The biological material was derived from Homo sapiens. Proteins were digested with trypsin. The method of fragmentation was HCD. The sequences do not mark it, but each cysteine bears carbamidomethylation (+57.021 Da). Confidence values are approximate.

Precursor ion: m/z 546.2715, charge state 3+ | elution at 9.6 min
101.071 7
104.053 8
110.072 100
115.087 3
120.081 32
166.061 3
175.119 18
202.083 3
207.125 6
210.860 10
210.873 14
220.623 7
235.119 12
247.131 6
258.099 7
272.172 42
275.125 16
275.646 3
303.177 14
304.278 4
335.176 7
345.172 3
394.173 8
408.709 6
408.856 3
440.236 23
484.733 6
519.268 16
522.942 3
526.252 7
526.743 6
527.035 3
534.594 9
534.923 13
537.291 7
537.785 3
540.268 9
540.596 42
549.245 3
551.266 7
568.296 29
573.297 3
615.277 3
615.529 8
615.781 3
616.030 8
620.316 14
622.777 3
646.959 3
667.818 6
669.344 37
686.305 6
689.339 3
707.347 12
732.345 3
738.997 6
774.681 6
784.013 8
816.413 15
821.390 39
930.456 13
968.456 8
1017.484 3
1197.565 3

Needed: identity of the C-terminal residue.
The residue is arginine (R).

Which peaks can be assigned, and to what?
y1 +R: 175.12
y2 +Q: 303.18
y3 +H: 440.24
y3^2: 220.62
y4 +Q: 568.30
y5 +T: 669.34
y5^2: 335.18
y6 +F: 816.41
y6^2: 408.71
y7 +N: 930.46
y8 +S: 1017.48
b4: 519.27
b5 +T: 620.32
b6 +S: 707.35
b7 +N: 821.39
b8 +F: 968.46
b8^2: 484.73
b10 +TQ: 1197.57
b11^2 +H: 667.82
y4-NH3: 551.27
y12-NH3^2: 732.35
b6-H2O: 689.34
b6-H2O^2: 345.17
b9-H2O^2: 526.25
b9-NH3^2: 526.74
precursor-H2O^3: 540.27
precursor-NH3^3: 540.60
int SN: 202.08
immonium Q: 101.07
immonium H: 110.07
immonium F: 120.08

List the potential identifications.
RFSQTSNFTQHQR
Assignment confidence: near certain
Other contenders: nothing close